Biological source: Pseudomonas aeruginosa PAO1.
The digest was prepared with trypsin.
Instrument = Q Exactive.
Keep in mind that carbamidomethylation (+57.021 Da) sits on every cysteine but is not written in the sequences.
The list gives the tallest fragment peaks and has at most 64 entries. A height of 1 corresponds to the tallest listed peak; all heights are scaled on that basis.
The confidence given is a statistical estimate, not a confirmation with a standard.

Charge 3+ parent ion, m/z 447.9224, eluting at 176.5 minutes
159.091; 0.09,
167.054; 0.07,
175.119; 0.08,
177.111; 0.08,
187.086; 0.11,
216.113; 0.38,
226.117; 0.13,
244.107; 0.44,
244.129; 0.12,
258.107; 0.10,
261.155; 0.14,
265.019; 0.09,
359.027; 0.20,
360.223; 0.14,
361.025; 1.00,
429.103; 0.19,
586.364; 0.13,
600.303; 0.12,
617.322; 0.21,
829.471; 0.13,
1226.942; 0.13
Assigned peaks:
261.155	y2
360.223	y3
617.322	y5
829.471	y7
244.107	b2
244.129	y2-NH3
216.113	a2
258.107	int(QE)
159.091	imm(W)
Peptide call: GWLGVVIQEVNK
Conf.: 90%
Modified residues: none
Error: +0.1 ppm
From protein: Probable periplasmic serine endoprotease DegP-like (mucD, G3XD20)
Position in protein: 270-281
Protein's organism: Pseudomonas aeruginosa
Observed mass: 1340.745 Da
Residues whose order the peaks leave open: G1-W2, L3-V5, V6-I7, Q8-E9, N11-K12